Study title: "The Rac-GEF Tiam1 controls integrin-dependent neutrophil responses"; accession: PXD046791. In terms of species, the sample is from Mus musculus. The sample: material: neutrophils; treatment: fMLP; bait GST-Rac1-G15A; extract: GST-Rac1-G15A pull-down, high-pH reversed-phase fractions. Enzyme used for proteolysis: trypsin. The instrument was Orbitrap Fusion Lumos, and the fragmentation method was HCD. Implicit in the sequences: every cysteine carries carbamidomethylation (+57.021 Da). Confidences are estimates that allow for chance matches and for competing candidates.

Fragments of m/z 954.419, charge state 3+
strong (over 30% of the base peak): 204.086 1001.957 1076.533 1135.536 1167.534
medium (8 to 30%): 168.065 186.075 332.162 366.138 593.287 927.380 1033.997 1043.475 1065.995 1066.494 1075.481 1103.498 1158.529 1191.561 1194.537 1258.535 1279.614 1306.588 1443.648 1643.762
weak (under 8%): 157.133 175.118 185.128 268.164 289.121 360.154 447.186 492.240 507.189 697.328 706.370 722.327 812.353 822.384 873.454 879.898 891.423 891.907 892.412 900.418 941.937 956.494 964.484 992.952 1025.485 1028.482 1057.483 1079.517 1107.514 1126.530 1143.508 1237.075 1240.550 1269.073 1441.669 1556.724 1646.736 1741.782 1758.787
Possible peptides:
1. ALM[Oxidation]PFDSLHDDPCLLTN[Glycan:HexNAc2Hex2]R | probable
Mods: oxidation on M3 and an N-glycan of composition HexNAc2Hex2 on N17; Formula: C119H189N27O50S2; Intensity explained: 47%; Cleavages seen: 8 of 17; Source protein: Myeloperoxidase (Mpo, P11247); Organism: Mus musculus; Observed mass: 2860.235 Da; Order taken from the database: A1-L2, P4-L8, P12-L15, T16-N17
What each peak is: 157.13 a(2) | 168.07 HexNAc-2H2O | 175.12 y(1) | 185.13 b(2) | 186.08 HexNAc-H2O | 204.09 HexNAc | 268.16 b(3)-CH4SO | 332.16 b(3) | 360.15 int(PFD) | 366.14 HexHexNAc | 447.19 int(PFDS) | 507.19 int(M[Oxidation]PFD) | 697.33 int(PFDSLH) | 873.45 y(7) | 891.42 b(8) | 891.91 y(15)-NH3++ | 892.41 y(15)-NH3++ 13C | 900.42 y(15)++ | 964.48 b(9)-CH4SO | 1028.48 b(9) | 1066.00 Y0++ | 1066.49 Y0++ 13C | 1079.52 b(10)-CH4SO | 1143.51 b(10) | 1167.53 Y1++ | 1194.54 b(11)-CH4SO | 1258.54 b(11) | 1269.07 Y2++ | 1741.78 b(15)